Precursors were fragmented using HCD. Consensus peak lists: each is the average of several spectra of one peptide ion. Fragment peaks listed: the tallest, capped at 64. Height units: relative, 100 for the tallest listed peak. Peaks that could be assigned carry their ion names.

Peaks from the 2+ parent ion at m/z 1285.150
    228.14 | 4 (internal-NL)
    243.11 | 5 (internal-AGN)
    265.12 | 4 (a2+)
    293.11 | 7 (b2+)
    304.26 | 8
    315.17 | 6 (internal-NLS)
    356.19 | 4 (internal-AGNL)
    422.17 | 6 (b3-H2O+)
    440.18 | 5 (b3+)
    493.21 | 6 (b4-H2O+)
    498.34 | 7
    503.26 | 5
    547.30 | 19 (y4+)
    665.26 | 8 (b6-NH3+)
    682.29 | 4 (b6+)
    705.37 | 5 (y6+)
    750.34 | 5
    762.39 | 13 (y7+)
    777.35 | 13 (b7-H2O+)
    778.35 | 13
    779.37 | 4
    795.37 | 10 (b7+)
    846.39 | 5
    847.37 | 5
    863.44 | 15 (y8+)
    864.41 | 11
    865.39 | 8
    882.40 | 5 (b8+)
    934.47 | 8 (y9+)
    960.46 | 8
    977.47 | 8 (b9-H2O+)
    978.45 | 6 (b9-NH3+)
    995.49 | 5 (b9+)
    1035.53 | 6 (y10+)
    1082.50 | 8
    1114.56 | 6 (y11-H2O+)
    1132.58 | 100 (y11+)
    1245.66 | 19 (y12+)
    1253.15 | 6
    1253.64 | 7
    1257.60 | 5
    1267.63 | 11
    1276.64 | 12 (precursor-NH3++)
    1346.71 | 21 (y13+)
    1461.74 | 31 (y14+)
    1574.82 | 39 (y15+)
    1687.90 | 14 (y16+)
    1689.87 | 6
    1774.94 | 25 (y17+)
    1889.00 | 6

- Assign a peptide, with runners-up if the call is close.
  EYFAGNLSIIDTLPTATGGTPFQR
Conf.: very strong

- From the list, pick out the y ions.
  y4, y6, y7, y8, y9, y10, y11, y12, y13, y14, y15, y16 and y17.

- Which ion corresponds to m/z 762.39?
  You are looking at y7+ at m/z 762.39, which corresponds to the last 7 residues (GGTPFQR), charge 1+.